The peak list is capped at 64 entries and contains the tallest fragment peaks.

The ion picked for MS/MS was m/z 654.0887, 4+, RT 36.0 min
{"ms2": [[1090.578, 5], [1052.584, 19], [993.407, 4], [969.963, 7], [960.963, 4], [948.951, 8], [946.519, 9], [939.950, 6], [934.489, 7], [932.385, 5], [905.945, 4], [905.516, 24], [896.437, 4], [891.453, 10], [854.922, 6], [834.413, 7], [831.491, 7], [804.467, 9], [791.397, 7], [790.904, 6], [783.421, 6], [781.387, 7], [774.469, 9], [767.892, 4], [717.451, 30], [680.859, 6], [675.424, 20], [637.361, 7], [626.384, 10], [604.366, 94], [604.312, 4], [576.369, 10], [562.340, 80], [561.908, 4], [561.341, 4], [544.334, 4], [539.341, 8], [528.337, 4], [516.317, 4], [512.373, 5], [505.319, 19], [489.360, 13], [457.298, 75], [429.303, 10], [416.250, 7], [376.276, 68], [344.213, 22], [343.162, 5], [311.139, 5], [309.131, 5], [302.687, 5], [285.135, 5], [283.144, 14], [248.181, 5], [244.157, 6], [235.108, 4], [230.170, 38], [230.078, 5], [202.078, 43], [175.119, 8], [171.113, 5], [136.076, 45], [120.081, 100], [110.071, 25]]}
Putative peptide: [+229.1629]-NLFLGGDSGYGNHFTEIGEK[+229.1629] (0.99)
Mods: a TMT 6/10/11-plex tag on the N-terminus and a TMT 6/10/11-plex tag on K20; Calculated monoisotopic mass: 2612.3277 Da; Precursor error: -0.8 ppm; Backbone bonds with an ion: 17 of 19; Measured neutral mass: 2612.326 Da; Stretches of unproven order: G11-H13
Identified fragments:
ion	m/z
y1	376.276
y2	505.319
y3	562.340
y4	675.424
y5	804.467
y6	905.516
y7	1052.584
y10(2+)	680.859
y12(2+)	790.904
y13(2+)	834.413
y16(2+)	948.951
b1	344.213
b2	457.298
b3	604.366
b4	717.451
b5	774.469
b6	831.491
b7	946.519
b9	1090.578
b13(2+)	781.387
b14(2+)	854.922
b16(2+)	969.963
y2-H2O(2+)	244.157
y3-H2O	544.334
y16-H2O(2+)	939.950
b15-H2O(2+)	896.437
b16-H2O(2+)	960.963
a2	429.303
a3	576.369
LG internal	171.113
GGD internal	230.078
HF internal	285.135
GNH internal	309.131
LGGD internal	343.162
Imm-H	110.071
Imm-F	120.081
Imm-Y	136.076
cleaved tag	230.170

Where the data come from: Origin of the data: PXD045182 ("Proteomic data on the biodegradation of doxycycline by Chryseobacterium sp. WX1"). Sample from Chryseobacterium sp. P567. Proteolytic enzyme: trypsin. Measured on Orbitrap Exploris 480 (HCD).